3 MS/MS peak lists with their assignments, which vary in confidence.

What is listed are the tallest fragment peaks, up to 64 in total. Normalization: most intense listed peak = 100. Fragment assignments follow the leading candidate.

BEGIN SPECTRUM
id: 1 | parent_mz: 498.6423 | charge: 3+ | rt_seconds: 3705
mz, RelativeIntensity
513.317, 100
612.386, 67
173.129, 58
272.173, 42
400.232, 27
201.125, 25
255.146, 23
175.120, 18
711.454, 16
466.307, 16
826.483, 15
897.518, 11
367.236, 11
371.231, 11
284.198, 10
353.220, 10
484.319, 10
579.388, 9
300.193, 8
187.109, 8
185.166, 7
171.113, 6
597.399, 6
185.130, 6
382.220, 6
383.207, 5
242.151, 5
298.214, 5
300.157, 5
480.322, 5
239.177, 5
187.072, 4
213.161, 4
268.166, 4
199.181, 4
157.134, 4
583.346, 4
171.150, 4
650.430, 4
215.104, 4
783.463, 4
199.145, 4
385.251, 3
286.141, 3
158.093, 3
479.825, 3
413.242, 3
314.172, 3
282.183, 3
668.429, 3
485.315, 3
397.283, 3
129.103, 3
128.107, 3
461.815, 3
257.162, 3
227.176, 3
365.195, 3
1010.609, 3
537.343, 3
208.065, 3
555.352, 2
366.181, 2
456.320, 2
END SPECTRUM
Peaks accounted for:
| m/z | ion |
|---|---|
| 175.120 | y1 +R |
| 272.173 | y2 +P |
| 400.232 | y3 +Q |
| 513.317 | y4 +L |
| 257.162 | y4²⁺ |
| 612.386 | y5 +V |
| 711.454 | y6 +V |
| 826.483 | y7 +D |
| 897.518 | y8 +A |
| 1010.609 | y9 +L |
| 201.125 | b2 +TV |
| 300.193 | b3 +V |
| 371.231 | b4 +A |
| 484.319 | b5 +L |
| 597.399 | b6 +L |
| 783.463 | b8 +AD |
| 158.093 | y1-NH3 |
| 255.146 | y2-NH3 |
| 382.220 | y3-H2O |
| 383.207 | y3-NH3 |
| 282.183 | b3-H2O |
| 353.220 | b4-H2O |
| 466.307 | b5-H2O |
| 579.388 | b6-H2O |
| 650.430 | b7-H2O |
| 173.129 | a2 |
| 456.320 | a5 |
| 157.134 | int(AL-CO) |
| 171.113 | int(VA) |
| 171.150 | int(VV-CO) |
| 185.130 | int(AL) |
| 185.166 | int(VL-CO) |
| 187.072 | int(AD) |
| 187.109 | int(DV-CO) |
| 199.145 | int(VV) |
| 199.181 | int(LL-CO) |
| 213.161 | int(VL) |
| 215.104 | int(DV) |
| 227.176 | int(LL) |
| 242.151 | int(LQ) |
| 284.198 | int(VAL) |
| 286.141 | int(ADV) |
| 298.214 | int(ALL) |
| 300.157 | int(LAD) |
| 314.172 | int(DVV) |
| 397.283 | int(VALL) |
| 413.242 | int(LLAD) |
Candidate: TVVALLADVVLQPR (99%)
Precursor mass error: +4.9 ppm | Source protein: Mitochondrial-processing peptidase subunit alpha (PMPCA, Q10713) | Order not fixed by the main ion series: T1-V2

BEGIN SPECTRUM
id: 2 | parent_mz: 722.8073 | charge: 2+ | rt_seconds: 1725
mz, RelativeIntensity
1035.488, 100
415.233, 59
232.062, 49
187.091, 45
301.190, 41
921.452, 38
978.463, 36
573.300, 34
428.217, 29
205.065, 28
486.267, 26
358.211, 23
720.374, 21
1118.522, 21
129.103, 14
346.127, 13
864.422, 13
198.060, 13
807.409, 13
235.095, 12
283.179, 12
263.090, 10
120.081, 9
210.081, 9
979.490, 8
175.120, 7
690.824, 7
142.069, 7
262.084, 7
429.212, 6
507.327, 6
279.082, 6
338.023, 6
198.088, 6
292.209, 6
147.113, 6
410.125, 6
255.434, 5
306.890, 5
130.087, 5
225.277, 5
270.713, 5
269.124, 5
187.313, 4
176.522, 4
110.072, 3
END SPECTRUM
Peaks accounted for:
| m/z | ion |
|---|---|
| 147.113 | y1 +K |
| 301.190 | y3 +PG |
| 358.211 | y4 +G |
| 415.233 | y5 +G |
| 486.267 | y6 +A |
| 573.300 | y7 +S |
| 720.374 | y8 +F |
| 807.409 | y9 +S |
| 864.422 | y10 +G |
| 921.452 | y11 +G |
| 978.463 | y12 +G |
| 1035.488 | y13 +G |
| 263.090 | b2 +MM |
| 410.125 | b3 +M[+15.9949] |
| 129.103 | y1-H2O |
| 130.087 | y1-NH3 |
| 283.179 | y3-H2O |
| 1118.522 | y14-CH4SO |
| 346.127 | b3-CH4SO |
| 235.095 | a2 |
| 205.065 | int(M[+15.9949]G) |
| 262.084 | int(M[+15.9949]GG) |
| 269.124 | int(GGPG) |
| 279.082 | int(MM[+15.9949]) |
| 120.081 | immonium F |
Candidate: MMM[+15.9949]GGGGSFSAGGPGK (70%); alternatively M[+15.9949]MMGGGGSFSAGGPGK (20%); alternatively MM[+15.9949]MGGGGSFSAGGPGK (10%)
The fragments leave the site open.
Source protein: Mitochondrial-processing peptidase subunit alpha (PMPCA, Q10713)

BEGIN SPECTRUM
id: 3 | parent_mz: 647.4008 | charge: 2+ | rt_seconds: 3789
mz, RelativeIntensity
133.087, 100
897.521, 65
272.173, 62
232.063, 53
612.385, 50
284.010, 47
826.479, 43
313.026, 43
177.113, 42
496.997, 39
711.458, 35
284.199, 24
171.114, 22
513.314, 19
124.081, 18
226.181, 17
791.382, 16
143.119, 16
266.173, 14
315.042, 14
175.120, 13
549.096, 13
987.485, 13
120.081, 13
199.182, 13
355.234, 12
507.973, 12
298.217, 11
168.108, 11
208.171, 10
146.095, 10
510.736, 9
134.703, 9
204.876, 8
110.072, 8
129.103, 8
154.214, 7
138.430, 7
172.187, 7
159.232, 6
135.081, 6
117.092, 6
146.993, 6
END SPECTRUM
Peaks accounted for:
| m/z | ion |
|---|---|
| 175.120 | y1 +R |
| 272.173 | y2 +P |
| 513.314 | y4 +LQ |
| 612.385 | y5 +V |
| 711.458 | y6 +V |
| 826.479 | y7 +D |
| 897.521 | y8 +A |
| 171.114 | b2 +VA |
| 284.199 | b3 +L |
| 143.119 | a2 |
Candidate: VALLADVVLQPR (99%)
Precursor mass error: +4.2 ppm | Source protein: Mitochondrial-processing peptidase subunit alpha (PMPCA, Q10713) | Order not fixed by the main ion series: V1-A2, L9-Q10

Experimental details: The sample comes from Homo sapiens. Dissociation method: HCD.